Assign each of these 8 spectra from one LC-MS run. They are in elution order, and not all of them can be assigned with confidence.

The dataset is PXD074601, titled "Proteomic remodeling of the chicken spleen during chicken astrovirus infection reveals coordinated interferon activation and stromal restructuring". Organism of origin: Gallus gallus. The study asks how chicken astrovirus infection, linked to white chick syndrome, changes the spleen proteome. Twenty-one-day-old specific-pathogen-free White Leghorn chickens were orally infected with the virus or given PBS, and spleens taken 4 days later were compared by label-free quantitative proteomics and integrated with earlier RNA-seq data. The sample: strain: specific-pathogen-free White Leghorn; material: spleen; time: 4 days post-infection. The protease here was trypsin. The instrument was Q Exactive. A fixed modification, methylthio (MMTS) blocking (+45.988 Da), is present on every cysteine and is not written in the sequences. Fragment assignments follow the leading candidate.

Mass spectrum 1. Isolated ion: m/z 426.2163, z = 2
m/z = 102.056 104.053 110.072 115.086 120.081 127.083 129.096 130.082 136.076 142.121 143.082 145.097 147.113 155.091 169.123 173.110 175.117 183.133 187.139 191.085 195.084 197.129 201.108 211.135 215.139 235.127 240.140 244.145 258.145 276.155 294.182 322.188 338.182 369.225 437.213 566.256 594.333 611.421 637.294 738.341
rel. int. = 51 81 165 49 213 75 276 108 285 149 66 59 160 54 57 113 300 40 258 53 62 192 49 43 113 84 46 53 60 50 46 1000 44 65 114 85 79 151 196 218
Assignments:
175.117 y_1 +R
322.188 y_2 +F
437.213 y_3 +D
566.256 y_4 +E
637.294 y_5 +A
738.341 y_6 +T
215.139 b_2 +LT
197.129 b_2-H2O
102.056 Imm-E
120.081 Imm-F
Sequence: LTAEDFR (99%)
Matched intensity: 46%; From protein: E3 ubiquitin-protein ligase UBR5 (UBR5, A0A8V0YDJ7); Precursor neutral mass: 850.418 Da; Termini: one end was not made by the enzyme

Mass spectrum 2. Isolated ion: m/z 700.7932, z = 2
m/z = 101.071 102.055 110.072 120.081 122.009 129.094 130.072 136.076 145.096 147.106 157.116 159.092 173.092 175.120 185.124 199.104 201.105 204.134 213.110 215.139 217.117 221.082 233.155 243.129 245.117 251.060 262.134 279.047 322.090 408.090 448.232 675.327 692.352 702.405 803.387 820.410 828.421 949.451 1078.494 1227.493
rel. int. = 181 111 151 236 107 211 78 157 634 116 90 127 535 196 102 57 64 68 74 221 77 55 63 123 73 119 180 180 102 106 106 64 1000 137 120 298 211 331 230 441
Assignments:
175.120 y_1 +R
448.232 y_3 +WS
692.352 y_5 +PF
820.410 y_6 +Q
949.451 y_7 +E
1078.494 y_8 +E
1227.493 y_9 +C
173.092 b_2 +TA
322.090 b_3 +C
675.327 y_5-NH3
803.387 y_6-NH3
145.096 a_2
279.047 int. CE
408.090 int. CEE
101.071 Imm-Q
102.055 Imm-E
120.081 Imm-F
159.092 Imm-W
Sequence: TACEEQPFWSR as its M+1 isotope (99%)
Matched intensity: 66%; From protein: von Willebrand factor (VWF, F5XVB5); Precursor neutral mass: 1399.572 Da (M+1 peak)

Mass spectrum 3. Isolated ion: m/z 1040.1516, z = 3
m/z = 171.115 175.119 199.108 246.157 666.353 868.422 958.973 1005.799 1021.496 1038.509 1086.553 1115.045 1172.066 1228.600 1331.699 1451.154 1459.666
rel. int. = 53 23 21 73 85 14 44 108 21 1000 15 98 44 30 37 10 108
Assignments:
175.119 y_1 +R
246.157 y_2 +A
1331.699 y_11
666.353 y_11²⁺
958.973 y_17²⁺
1115.045 y_20²⁺ +PTN
1172.066 y_21²⁺ +N
1228.600 y_22²⁺ +L
1459.666 y_26²⁺
1005.799 y_27³⁺ +P
199.108 b_2 +TP
1451.154 y_26-NH3²⁺
171.115 a_2
Sequence: TPPSCELNPTNPQTGSDPWSRPLHPDAR as its M+2 isotope (90%)
Matched intensity: 41%; Precursor neutral mass: 3117.433 Da (M+2 peak)

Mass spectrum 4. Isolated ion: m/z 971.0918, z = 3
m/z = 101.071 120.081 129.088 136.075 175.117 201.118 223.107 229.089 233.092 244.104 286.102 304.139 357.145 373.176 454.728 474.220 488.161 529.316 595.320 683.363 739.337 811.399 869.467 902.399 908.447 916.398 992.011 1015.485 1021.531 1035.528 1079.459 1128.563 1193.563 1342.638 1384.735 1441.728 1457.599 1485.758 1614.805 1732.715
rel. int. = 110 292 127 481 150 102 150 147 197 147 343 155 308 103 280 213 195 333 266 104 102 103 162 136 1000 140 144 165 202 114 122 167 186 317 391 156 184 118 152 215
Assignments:
175.117 y_1 +R
595.320 y_4 +YKE
811.399 y_6 +TD
908.447 y_7 +P
454.728 y_7²⁺
1021.531 y_8 +I
1193.563 y_10 +GD
1457.599 y_12 +DC
1732.715 y_14 +FQ
916.398 y_15²⁺ +V
1079.459 b_10
233.092 b_2-H2O
223.107 a_2
101.071 Imm-Q
120.081 Imm-F
136.075 Imm-Y
Sequence: YSAGEQTDNIVFQDCGDIPTDYKER as its M+1 isotope (90%)
Matched intensity: 48%; From protein: Sodium/potassium-transporting ATPase subunit beta-1 (ATP1B1, P08251); Precursor neutral mass: 2910.254 Da (M+1 peak)

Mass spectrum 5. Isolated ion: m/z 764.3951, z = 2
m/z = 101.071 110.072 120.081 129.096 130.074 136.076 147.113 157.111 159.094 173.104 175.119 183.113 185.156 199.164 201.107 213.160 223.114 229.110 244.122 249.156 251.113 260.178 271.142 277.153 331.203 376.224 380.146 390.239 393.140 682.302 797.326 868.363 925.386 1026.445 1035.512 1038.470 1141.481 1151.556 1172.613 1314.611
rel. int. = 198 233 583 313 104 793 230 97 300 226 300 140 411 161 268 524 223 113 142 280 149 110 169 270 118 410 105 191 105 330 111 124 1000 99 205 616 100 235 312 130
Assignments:
175.119 y_1 +R
682.302 y_6
797.326 y_7 +D
868.363 y_8 +A
925.386 y_9 +G
1038.470 y_10 +L
1151.556 y_11 +L
1314.611 y_12 +Y
213.160 b_2 +VL
376.224 b_3 +Y
277.153 int. LY
390.239 int. LYL
136.076 Imm-Y
Sequence: VLYLLGADSGCITR as its M+1 isotope (90%)
Matched intensity: 48%; From protein: NADH-ubiquinone oxidoreductase 75 kDa subunit, mitochondrial (NDUFS1, A0A8V1AA37); Precursor neutral mass: 1526.776 Da (M+1 peak)

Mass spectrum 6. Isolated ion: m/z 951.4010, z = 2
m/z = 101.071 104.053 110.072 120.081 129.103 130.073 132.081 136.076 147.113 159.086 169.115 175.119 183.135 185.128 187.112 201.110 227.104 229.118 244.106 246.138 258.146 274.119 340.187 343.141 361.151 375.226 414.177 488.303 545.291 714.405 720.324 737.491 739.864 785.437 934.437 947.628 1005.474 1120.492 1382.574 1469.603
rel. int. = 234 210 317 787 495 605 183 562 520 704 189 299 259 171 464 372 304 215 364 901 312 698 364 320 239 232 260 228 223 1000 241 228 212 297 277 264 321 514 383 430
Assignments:
147.113 y_1 +K
375.226 y_3 +VE
488.303 y_4 +L
714.405 y_6 +PE
785.437 y_7 +A
934.437 y_8 +C
1005.474 y_9 +A
1120.492 y_10 +D
1382.574 y_12 +CL
1469.603 y_13 +S
274.119 b_2 +SW
361.151 b_3 +S
129.103 y_1-H2O
258.146 y_2-H2O
343.141 b_3-H2O
414.177 b_4-H2O
340.187 int. PEL
Sequence: SWSASCLDACAPELVEK as its M+1 isotope (99%)
Matched intensity: 45%; From protein: Xylulose kinase (XYLB, A0A8V1A9R9); Precursor neutral mass: 1900.787 Da (M+1 peak)

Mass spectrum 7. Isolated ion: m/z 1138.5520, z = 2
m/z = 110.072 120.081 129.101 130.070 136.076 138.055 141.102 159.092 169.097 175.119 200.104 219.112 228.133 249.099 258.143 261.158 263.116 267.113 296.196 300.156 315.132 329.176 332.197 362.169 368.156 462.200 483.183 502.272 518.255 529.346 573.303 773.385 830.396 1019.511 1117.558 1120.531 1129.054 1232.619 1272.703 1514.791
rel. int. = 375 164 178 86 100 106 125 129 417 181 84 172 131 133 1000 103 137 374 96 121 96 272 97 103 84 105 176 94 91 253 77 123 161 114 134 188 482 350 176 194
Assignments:
175.119 y_1 +R
529.346 y_4 +QLL
368.156 b_3 +HET
483.183 b_4 +D
249.099 b_2-H2O
1129.054 prec-H2O²⁺
110.072 Imm-H
120.081 Imm-F
Sequence: HETDMFNQSTVELVDQLLR as its M+1 isotope (75%) / HETDMFN(+0.98)QSTVELVDQLLR (5%) / HETDMFNQ(+0.98)STVELVDQLLR (5%)
A deamidated peptide is hard to tell from a heavier isotope of the unmodified one.
From protein: Growth arrest specific 7 (GAS7, A0A8V1AKU0); Precursor neutral mass: 2275.089 Da (M+1 peak)

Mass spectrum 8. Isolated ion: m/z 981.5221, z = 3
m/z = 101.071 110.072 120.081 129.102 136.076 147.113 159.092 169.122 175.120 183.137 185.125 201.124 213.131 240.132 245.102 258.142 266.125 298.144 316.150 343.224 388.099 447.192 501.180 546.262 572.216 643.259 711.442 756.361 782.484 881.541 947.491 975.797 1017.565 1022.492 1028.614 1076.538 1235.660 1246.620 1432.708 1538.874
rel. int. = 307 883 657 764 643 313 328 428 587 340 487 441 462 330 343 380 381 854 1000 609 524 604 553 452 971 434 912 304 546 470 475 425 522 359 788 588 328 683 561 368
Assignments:
147.113 y_1 +K
711.442 y_7
782.484 y_8 +A
881.541 y_9 +V
1028.614 y_10 +F
316.150 b_3 +DSI
447.192 b_4 +M
546.262 b_5 +V
129.102 y_1-H2O
298.144 b_3-H2O
1022.492 b_18-NH3²⁺
120.081 Imm-F
Sequence: DSIMVLLDEEEKPVN(+0.98)SLFVAPAVTPVK as its M+1 isotope (70%) / DSIMVLLDEEEKPVNSLFVAPAVTPVK as its M+2 isotope (20%)
A deamidated peptide is hard to tell from a heavier isotope of the unmodified one.
From protein: Sphingomyelin phosphodiesterase acid like 3A (SMPDL3A, A0A8V0YFT3); Precursor neutral mass: 2941.544 Da (M+1 peak)